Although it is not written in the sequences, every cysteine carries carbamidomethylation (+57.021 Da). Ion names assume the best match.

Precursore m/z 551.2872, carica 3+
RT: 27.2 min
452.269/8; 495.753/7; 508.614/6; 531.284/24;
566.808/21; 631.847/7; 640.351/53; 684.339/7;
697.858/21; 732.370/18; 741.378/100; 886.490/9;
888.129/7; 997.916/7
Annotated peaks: 531.284 -> y(10)^2 | 566.808 -> y(11)^2 | 640.351 -> y(12)^2 | 697.858 -> y(13)^2 | 741.378 -> y(14)^2 | 886.490 -> y(8)-17 | 732.370 -> y(14)-18^2
Shortlist:
1. AVSDFAASPSTSISRR, 90%
Mods: none | Formula: C69H114N22O25 | Calculated mass: 1650.8325 Da | Precursor mass error: +4.4 ppm | Explained intensity: 83% | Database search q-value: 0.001 | Neutral mass: 1650.840 Da | Order not shown by the fragments: A1-V2, A7-R16

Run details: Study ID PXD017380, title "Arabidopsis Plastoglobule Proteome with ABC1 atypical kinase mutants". The sample was sourced from Arabidopsis thaliana. Conditions of this sample: strain: Col-0; time: 2.5 weeks growth; medium: soil, 16 hour photoperiod. Protease for the digest: trypsin. Instrument: Q Exactive.